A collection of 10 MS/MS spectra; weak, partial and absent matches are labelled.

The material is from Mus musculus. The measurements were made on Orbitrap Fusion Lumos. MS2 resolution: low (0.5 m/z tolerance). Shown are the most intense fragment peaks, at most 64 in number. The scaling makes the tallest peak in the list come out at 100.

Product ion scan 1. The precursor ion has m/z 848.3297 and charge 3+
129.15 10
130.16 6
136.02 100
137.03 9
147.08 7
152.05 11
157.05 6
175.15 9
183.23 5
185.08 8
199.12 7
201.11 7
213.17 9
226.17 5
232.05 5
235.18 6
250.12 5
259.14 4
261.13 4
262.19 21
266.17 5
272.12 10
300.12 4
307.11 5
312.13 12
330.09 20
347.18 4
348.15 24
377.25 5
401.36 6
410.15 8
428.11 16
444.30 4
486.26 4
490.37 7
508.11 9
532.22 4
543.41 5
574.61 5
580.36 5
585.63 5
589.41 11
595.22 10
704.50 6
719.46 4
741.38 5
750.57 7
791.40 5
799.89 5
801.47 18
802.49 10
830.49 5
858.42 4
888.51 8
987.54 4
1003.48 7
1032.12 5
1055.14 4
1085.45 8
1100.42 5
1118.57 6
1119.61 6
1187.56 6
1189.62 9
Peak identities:
136.02: imm(Y)
262.19: y_2
801.47: y_7
589.41: y_5
802.49: y_7 isotope
175.15: y_1
888.51: y_8
1085.45: b_9-98
490.37: y_4
1003.48: y_9
401.36: y_7^2
1118.57: y_10
543.41: b_9-98^2
377.25: y_3
741.38: b_6-17
226.17: b_2
486.26: b_4-18
Proposed peptide: KPDYS[+79.9663]SS[+79.9663]EEELDDSPDVLDSR
Confidence: 35%
Next best: KPDYS[+79.9663]S[+79.9663]SEEELDDSPDVLDSR (prob. 25%); KPDYSS[+79.9663]S[+79.9663]EEELDDSPDVLDSR (prob. 25%); KPDY[+79.9663]SSS[+79.9663]EEELDDSPDVLDSR (prob. 5%)

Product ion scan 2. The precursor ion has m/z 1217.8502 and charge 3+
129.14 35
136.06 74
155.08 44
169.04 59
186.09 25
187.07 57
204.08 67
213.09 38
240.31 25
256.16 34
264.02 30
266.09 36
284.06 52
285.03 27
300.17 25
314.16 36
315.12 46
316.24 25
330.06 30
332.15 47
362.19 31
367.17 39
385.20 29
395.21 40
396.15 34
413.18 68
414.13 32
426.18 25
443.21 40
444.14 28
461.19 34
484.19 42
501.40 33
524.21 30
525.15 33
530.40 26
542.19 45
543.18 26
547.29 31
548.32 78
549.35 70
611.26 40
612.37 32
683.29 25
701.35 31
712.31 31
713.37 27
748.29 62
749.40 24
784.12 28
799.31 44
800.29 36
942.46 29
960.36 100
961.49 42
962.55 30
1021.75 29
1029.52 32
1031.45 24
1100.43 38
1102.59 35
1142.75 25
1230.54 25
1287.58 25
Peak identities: none
Proposed peptide: none found

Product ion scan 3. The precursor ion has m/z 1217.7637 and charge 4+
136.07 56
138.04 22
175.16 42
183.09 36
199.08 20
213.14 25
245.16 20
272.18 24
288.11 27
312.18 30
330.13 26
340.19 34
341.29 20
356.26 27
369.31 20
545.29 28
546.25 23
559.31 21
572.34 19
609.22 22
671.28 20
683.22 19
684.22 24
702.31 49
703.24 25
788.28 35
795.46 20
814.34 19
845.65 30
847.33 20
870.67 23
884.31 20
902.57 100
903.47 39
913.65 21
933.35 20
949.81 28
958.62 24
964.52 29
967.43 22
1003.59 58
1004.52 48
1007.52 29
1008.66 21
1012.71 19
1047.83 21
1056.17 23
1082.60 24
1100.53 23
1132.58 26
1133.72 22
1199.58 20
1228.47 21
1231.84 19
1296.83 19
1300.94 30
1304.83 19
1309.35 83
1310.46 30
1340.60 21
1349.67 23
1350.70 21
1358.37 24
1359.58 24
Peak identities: none
Proposed peptide: no confident match

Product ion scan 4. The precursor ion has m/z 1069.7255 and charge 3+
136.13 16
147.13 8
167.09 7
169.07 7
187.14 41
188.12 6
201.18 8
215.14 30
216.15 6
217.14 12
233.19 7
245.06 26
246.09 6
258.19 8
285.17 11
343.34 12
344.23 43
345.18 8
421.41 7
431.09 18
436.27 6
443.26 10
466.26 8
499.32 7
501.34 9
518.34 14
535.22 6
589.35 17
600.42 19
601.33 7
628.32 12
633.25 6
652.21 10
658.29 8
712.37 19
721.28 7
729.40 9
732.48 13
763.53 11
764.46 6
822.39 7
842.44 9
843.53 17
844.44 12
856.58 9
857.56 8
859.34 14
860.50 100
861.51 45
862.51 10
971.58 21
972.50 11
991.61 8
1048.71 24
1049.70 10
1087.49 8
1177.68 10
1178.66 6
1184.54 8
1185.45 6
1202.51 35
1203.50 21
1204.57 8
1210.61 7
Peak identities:
860.50: y_7
861.51: y_7 isotope
344.23: b_3
1202.51: b_10
245.06: b_2
1048.71: y_9
1203.50: b_10 isotope
600.42: y_5
431.09: y_7^2
589.35: y_10^2
843.53: y_7-17
136.13: imm(Y)
628.32: b_5
217.14: a_2
343.34: y_3
763.53: y_6
1177.68: y_10
1049.70: y_9 isotope
729.40: b_6
1087.49: b_9
991.61: y_8
147.13: y_1
1184.54: b_10-18
601.33: y_5 isotope
499.32: y_4
822.39: y_14-98^2
764.46: y_6 isotope
1178.66: y_10 isotope
Proposed peptide: DEVFHTDQDDPS[+79.9663]S[+79.9663]S[+79.9663]DDEGMPYTRPVK
Confidence: 99%
Explained intensity: 57%; Bonds covered: 15 of 25

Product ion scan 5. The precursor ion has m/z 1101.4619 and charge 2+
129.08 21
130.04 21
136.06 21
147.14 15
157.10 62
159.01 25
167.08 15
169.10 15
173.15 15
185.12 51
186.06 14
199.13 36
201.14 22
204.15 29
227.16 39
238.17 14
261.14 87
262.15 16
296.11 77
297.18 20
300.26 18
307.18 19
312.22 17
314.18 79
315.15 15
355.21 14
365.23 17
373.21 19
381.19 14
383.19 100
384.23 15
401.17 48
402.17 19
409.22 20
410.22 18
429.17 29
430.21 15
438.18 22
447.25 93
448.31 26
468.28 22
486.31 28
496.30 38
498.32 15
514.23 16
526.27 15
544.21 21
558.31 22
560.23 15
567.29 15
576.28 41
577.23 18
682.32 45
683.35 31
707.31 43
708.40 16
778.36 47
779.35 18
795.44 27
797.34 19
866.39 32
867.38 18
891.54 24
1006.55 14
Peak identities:
383.19: b_4-18
447.25: y_4
261.14: y_3
314.18: b_3
296.11: b_3-18
157.10: a_2
185.12: b_2
401.17: b_4
778.36: y_7
707.31: y_6
576.28: y_5
496.30: b_5-18
204.15: y_2
429.17: y_4-18
486.31: a_5
448.31: y_4 isotope
159.01: imm(W)
891.54: y_8
558.31: y_5-18
129.08: y_1-18
373.21: a_4
577.23: y_5 isotope
779.35: y_7 isotope
514.23: b_5
708.40: y_6 isotope
167.08: b_2-18
147.14: y_1
384.23: b_4-18 isotope
1006.55: y_9
Proposed peptide: SPESLSS[+79.9663]PAMEDLAMEWGGK
Confidence: 80%
Next best: SPESLS[+79.9663]SPAMEDLAMEWGGK (prob. 20%)

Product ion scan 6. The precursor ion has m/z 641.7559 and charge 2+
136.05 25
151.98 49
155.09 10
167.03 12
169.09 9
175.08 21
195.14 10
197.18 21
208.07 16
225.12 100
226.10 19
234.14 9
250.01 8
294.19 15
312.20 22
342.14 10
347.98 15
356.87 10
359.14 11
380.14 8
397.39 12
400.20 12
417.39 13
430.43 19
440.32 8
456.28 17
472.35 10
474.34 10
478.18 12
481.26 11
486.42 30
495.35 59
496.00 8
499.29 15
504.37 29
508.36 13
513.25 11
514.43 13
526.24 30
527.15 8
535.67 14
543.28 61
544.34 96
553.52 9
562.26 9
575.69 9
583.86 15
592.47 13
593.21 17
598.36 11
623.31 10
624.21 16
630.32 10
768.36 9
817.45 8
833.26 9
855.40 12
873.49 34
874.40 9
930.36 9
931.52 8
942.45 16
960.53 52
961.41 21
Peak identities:
225.12: b_2
543.28: y_5
960.53: y_10-98
873.49: y_9-98
526.24: y_5-17
486.42: y_9^2
312.20: b_3
197.18: a_2
175.08: y_1
961.41: y_10-98 isotope
294.19: b_3-18
359.14: y_3
598.36: y_11^2
630.32: y_6
874.40: y_9-98 isotope
527.15: y_5-17 isotope
Proposed peptide: SHSSSS[+79.9663]SPSPSR
Confidence: 35%
Next best: SHSS[+79.9663]SSSPSPSR (prob. 30%); SHSSS[+79.9663]SSPSPSR (prob. 15%); SHSSSSS[+79.9663]PSPSR (prob. 15%)

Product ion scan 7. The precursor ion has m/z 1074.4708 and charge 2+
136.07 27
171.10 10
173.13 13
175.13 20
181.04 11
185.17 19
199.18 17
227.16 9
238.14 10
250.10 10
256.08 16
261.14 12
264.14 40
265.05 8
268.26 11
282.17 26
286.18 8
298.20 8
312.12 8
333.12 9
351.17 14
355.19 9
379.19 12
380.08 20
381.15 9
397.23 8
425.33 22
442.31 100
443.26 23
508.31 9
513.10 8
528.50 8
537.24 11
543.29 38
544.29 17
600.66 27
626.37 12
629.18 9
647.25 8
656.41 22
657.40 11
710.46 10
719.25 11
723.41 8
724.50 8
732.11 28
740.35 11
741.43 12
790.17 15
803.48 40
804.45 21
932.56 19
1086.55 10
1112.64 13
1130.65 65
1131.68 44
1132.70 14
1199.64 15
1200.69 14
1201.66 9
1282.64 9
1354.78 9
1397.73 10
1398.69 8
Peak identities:
442.31: y_4
1130.65: y_10
1131.68: y_10 isotope
803.48: y_7
543.29: y_5
443.26: y_4 isotope
425.33: y_4-17
656.41: y_6
804.45: y_7 isotope
175.13: y_1
185.17: b_2-98
932.56: y_8
544.29: y_5 isotope
256.08: b_3-98
1199.64: y_11-98
1200.69: y_11-98 isotope
1112.64: y_10-18
657.40: y_6 isotope
1397.73: y_13-98
Proposed peptide: DS[+79.9663]APTTPTS[+79.9663]PTEFLTPGLR
Confidence: 35%
Next best: DSAPTT[+79.9663]PTS[+79.9663]PTEFLTPGLR (prob. 30%); DS[+79.9663]APTT[+79.9663]PTSPTEFLTPGLR (prob. 20%); DSAPT[+79.9663]TPTS[+79.9663]PTEFLTPGLR (prob. 10%)

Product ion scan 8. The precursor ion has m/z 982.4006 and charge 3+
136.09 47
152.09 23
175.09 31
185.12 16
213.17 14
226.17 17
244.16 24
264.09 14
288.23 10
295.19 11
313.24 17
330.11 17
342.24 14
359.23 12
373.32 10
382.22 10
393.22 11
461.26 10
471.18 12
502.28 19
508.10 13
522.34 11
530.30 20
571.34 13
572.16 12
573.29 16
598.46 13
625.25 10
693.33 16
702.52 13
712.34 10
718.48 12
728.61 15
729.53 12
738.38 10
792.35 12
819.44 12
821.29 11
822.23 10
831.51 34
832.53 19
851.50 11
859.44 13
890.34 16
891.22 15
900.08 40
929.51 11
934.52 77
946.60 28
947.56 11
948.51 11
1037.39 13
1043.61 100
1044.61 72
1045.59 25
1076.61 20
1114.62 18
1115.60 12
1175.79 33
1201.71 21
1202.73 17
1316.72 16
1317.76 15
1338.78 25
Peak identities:
1043.61: y_9
1044.61: y_9 isotope
831.51: y_7
1175.79: y_22-18^2
175.09: y_1
946.60: y_8
1201.71: y_11
832.53: y_7 isotope
1114.62: y_10
1202.73: y_11 isotope
226.17: b_2-98
313.24: b_3-98
573.29: y_5
1316.72: y_12
890.34: b_7-18
1317.76: y_12 isotope
342.24: y_3-17
1037.39: b_8-18
702.52: y_6
359.23: y_3
1115.60: y_10 isotope
522.34: y_9^2
947.56: y_8 isotope
821.29: b_6
393.22: b_3-18
929.51: y_8-17
288.23: y_2
Proposed peptide: RS[+79.9663]SS[+79.9663]NESFSSNQSADSAPDEETLALR
Confidence: 30%
Next best: RSS[+79.9663]S[+79.9663]NESFSSNQSADSAPDEETLALR (prob. 30%); RS[+79.9663]S[+79.9663]SNESFSSNQSADSAPDEETLALR (prob. 25%)

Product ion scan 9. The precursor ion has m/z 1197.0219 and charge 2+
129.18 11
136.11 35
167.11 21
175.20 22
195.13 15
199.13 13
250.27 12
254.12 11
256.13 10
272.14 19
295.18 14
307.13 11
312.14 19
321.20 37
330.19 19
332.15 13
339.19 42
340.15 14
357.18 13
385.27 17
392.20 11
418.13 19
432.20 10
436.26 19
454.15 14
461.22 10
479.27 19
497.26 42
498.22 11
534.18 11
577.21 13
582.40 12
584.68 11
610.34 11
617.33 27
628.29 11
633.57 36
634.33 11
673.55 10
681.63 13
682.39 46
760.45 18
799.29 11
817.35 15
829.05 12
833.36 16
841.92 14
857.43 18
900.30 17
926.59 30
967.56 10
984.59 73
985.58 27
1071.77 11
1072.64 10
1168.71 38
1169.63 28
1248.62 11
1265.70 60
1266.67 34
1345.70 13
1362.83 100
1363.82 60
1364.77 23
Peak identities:
1362.83: y_15
984.59: y_11
1265.70: y_14
1363.82: y_15 isotope
339.19: b_4-18
497.26: b_6-98
1168.71: y_13
633.57: y_14^2
1266.67: y_14 isotope
1169.63: y_13 isotope
617.33: y_6
985.58: y_11 isotope
175.20: y_1
1345.70: y_15-17
577.21: b_6-18
357.18: b_4
498.22: b_6-98 isotope
256.13: b_3
432.20: y_3
967.56: y_11-17
Proposed peptide: ASPTGT[+79.9663]PGTT[+79.9663]PPPSPGGGVGGAAWR
Confidence: 60%
Next best: ASPTGT[+79.9663]PGT[+79.9663]TPPPSPGGGVGGAAWR (prob. 15%); AS[+79.9663]PTGTPGTT[+79.9663]PPPSPGGGVGGAAWR (prob. 5%)

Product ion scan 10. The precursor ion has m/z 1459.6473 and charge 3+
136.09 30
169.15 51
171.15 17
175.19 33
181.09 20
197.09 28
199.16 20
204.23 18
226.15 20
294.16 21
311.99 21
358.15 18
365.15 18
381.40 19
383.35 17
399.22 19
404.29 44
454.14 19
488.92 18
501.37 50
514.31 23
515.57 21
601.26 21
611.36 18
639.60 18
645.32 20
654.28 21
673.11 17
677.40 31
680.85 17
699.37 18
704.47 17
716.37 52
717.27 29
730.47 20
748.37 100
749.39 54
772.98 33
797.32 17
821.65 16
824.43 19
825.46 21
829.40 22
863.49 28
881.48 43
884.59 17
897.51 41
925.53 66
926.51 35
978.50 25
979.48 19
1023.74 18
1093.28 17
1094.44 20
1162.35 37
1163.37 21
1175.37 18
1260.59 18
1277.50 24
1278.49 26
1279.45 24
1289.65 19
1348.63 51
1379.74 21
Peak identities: none
Proposed peptide: unknown